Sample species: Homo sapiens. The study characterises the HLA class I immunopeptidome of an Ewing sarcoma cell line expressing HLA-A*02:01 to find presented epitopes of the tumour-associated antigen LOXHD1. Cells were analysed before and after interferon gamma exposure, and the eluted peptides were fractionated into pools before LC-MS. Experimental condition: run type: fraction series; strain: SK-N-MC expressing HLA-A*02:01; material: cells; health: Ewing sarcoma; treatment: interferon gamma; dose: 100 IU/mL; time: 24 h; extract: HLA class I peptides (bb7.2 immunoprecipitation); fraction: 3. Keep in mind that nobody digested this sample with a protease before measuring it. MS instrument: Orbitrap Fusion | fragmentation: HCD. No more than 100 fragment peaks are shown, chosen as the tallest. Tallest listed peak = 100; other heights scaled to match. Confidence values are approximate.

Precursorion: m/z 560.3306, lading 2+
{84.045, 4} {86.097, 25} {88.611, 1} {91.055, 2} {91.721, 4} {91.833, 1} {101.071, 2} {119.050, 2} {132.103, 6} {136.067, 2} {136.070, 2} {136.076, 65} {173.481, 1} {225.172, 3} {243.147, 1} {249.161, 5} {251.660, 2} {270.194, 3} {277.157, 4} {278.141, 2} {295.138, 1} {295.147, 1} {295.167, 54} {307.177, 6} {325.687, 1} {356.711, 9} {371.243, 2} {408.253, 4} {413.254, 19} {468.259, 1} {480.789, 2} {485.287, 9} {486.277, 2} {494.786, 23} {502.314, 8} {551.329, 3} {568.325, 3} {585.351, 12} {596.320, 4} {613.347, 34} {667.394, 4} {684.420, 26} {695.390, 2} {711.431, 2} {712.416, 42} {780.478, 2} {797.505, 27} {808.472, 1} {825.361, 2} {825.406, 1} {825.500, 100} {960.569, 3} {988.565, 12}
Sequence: RITNQVIYL, very high
Modifications: none
Chemical formula: C51H86N14O14
Monoisotopic mass: 1118.6448 Da
Precursor mass error: +1.7 ppm
Share of listed intensity explained: 90%
Backbone bonds with an ion: 7 of 8
From protein: Cytoplasmic dynein 1 heavy chain 1 (DYNC1H1, Q14204)
Neutral mass: 1118.647 Da
Interpreted peaks:
84.045 → imm Q-NH3
86.097 → imm L/I
101.071 → imm Q
132.103 → y1
136.076 → imm Y
243.147 → b4 2+
270.194 → b2
277.157 → y2-H2O
295.167 → y2
307.177 → b5 2+
356.711 → b6 2+
371.243 → b3
408.253 → y3
413.254 → b7 2+
468.259 → b4-NH3
485.287 → b4
486.277 → b8-NH3 2+
494.786 → b8 2+
551.329 → precursor-H2O 2+
585.351 → a5
596.320 → b5-NH3
613.347 → b5
684.420 → a6
695.390 → b6-NH3
712.416 → b6
797.505 → a7
808.472 → b7-NH3
825.500 → b7
960.569 → a8
988.565 → b8